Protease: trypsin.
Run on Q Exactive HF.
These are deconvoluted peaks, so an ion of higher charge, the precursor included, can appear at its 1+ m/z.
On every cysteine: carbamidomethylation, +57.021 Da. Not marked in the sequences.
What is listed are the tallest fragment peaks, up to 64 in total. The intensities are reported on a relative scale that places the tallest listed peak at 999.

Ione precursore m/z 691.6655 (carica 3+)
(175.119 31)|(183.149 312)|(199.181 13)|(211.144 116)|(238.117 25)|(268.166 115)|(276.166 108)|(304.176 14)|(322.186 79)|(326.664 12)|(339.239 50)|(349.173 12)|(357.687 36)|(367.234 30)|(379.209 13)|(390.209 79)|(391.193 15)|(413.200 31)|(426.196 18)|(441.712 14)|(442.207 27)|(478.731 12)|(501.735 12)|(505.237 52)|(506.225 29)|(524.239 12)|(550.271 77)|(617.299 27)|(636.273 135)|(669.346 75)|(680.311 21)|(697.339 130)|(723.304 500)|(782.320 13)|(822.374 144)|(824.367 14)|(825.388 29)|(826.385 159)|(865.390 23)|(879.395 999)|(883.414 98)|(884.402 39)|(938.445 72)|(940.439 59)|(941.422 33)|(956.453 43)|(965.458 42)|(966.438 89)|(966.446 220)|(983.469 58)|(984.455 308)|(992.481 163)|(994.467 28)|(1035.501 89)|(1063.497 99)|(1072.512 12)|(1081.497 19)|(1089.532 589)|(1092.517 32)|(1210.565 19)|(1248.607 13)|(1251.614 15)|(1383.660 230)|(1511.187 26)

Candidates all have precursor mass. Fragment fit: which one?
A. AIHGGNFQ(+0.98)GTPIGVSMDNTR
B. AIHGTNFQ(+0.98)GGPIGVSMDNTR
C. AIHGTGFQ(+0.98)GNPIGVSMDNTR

AIHGGNFQ(+0.98)GTPIGVSMDNTR, choice A.

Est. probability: 95%
What each peak is: y_1 +R at 175.119 | y_2 +T at 276.166 | y_3 +N at 390.209 | y_4 +D at 505.237 | y_5 +M at 636.273 | y_6 +S at 723.304 | y_7 +V at 822.374 | y_8 +G at 879.395 | y_9 +I at 992.481 | y_10 +P at 1089.532 | b_3 +AIH at 322.186 | b_4 +G at 379.209 | b_6 +GN at 550.271 | b_7 +F at 697.339 | b_7++ at 349.173 | b_8 +Q(+0.98) at 826.385 | b_9 +G at 883.414 | b_9++ at 442.207 | b_10 +T at 984.455 | b_11 +P at 1081.497 | b_13 +IG at 1251.614 | y_10-NH3 at 1072.512 | b_3-H2O at 304.176 | b_7-NH3 at 680.311 | b_9-H2O at 865.390 | b_10-H2O at 966.446 | b_11-H2O at 1063.497 | b_13-H2O++ at 617.299 | b_19-NH3++ at 941.422 | a_7 at 669.346 | a_10 at 956.453 | internal-PI-CO at 183.149 | internal-PI at 211.144 | internal-PIG at 268.166 | internal-PIGV at 367.234